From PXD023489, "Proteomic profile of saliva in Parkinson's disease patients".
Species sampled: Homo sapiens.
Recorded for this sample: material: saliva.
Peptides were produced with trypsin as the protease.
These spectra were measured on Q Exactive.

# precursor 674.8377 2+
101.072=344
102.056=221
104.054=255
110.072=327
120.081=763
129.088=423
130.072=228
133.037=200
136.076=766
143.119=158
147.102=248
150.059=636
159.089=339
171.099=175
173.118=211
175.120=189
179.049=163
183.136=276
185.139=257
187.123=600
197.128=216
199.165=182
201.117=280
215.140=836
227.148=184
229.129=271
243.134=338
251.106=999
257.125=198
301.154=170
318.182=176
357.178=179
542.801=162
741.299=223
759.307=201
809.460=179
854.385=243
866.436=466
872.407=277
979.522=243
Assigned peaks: [(150.059, "y1 +M"), (251.106, "y2 +T"), (243.134, "b2 +EL"), (759.307, "b7"), (872.407, "b8 +L"), (741.299, "b7-H2O"), (854.385, "b8-H2O"), (102.056, "a1"), (215.140, "a2"), (104.054, "imm(M)")]
Match: ELTNDGELILTM [good, 85%]
Mods: none; Mass error: +1.2 ppm; Bond coverage: 5 of 11; Protein match: Cellular retinoic acid-binding protein 2 (CRABP2, P29373); Position in protein: 113-124; Taxon: Homo sapiens; Measured neutral mass: 1347.661 Da; Cleavage: one end was not made by the enzyme